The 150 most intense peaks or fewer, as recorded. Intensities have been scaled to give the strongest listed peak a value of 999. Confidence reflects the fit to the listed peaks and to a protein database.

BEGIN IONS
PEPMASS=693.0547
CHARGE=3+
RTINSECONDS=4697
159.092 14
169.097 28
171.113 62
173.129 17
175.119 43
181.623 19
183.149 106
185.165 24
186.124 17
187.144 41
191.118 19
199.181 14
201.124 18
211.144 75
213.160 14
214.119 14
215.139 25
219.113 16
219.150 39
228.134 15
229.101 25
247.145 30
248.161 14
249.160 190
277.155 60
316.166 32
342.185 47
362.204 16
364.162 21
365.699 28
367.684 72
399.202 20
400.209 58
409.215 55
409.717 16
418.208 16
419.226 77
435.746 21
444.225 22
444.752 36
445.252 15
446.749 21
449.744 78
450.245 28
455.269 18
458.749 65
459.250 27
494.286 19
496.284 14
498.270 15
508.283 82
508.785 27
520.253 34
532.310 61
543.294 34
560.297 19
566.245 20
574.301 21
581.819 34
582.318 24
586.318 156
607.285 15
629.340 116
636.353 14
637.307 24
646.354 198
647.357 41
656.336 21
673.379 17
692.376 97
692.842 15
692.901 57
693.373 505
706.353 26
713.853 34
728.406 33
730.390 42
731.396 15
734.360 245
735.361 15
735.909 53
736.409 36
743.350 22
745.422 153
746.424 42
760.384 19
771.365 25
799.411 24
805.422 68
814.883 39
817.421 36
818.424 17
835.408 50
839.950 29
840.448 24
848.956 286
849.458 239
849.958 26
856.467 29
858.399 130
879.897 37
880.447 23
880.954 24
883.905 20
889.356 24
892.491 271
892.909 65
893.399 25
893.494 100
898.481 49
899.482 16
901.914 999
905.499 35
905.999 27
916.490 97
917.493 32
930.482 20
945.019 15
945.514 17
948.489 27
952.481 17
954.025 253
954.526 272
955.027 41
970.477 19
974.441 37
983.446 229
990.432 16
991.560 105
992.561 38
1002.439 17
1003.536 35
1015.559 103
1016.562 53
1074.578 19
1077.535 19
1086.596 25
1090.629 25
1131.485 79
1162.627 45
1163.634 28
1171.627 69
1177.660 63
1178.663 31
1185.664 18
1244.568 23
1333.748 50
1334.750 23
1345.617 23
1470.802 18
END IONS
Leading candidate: AVPLPEHGVSVVFVNLGNTK - 99%
Molecular formula: C95H153N25O27; Monoisotopic mass: 2076.1368 Da; Error: +2.6 ppm; Bonds covered: 15 of 19; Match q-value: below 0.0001; Precursor neutral mass: 2076.142 Da; Order not fixed by the main ion series: A1-V2, P5-E6, G8-V9, T19-K20
Peak labels:
171.11 b2
248.16 y2
362.20 y3
364.16 int PEH
399.20 int NLGN
419.23 y4
446.75 y8++
496.28 y9++
520.25 int PEHGV
532.31 y5
574.30 int PLPEH
607.29 int PEHGVS
636.35 y18+++
646.35 y6
647.36 y6 13C
735.91 y14++
736.41 y14++ 13C
745.42 y7
746.42 y7 13C
839.95 y16-H2O++
840.45 y16-H2O++ 13C
848.96 y16++
849.46 y16++ 13C
849.96 y16++ 13C2
892.49 y8
893.49 y8 13C
905.50 y17++
906.00 y17++ 13C
945.02 y18-H2O++
945.51 y18-H2O++ 13C
954.03 y18++
954.53 y18++ 13C
955.03 y18++ 13C2
991.56 y9
992.56 y9 13C
1086.60 b11
1090.63 y10
1177.66 y11
1178.66 y11 13C
1185.66 b12
1333.75 y13
1334.75 y13 13C
1470.80 y14
Further peaks fit a co-eluting peptide: TLPAFQVPYPPR (2+, m/z 693.38): y1 175.12, b2 215.14, y5 629.34, y6 728.41, y7 856.47, y8 1003.54, y9 1074.58, y10 1171.63

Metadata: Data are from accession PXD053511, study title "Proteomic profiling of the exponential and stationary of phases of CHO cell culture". The sample comes from Cricetulus griseus. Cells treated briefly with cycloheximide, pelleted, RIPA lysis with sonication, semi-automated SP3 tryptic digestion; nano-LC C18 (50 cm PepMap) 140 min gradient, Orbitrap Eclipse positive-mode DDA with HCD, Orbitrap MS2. Digestion of the proteins employed trypsin. Which instrument and fragmentation? Orbitrap Eclipse and HCD.